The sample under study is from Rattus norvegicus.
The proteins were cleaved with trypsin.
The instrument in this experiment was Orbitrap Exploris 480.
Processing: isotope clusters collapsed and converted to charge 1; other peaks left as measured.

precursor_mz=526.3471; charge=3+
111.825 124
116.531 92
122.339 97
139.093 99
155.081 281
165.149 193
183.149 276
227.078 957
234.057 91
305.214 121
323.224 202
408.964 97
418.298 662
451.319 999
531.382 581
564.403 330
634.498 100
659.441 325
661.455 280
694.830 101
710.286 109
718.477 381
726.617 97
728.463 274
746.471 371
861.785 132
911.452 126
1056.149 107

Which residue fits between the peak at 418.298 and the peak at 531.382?
Spacing 113.084 -> leucine or isoleucine (L/I), residue mass 113.084.

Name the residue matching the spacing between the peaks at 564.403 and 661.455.
The spacing comes out at 97.052. That corresponds to proline (P), residue mass 97.053.

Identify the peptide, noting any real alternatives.
(+304.21)-LIQSLGPLK(+304.21) - 0.99

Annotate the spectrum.
155.081,int. GP
305.214,tag ion
418.298,b1
451.319,y1
531.382,b2
564.403,y2
659.441,b3
661.455,y3
718.477,y4
728.463,b4-H2O
746.471,b4

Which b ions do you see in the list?
b1, b2, b3 and b4.

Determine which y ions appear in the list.
y1, y2, y3 and y4.

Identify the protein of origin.
inositol-1,4-bisphosphate 1-phosphatase (Inpp1, A0ABK0LV86), residues 432 to 440.

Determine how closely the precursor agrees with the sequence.
Theoretical m/z 526.3476; mass error -0.9 ppm.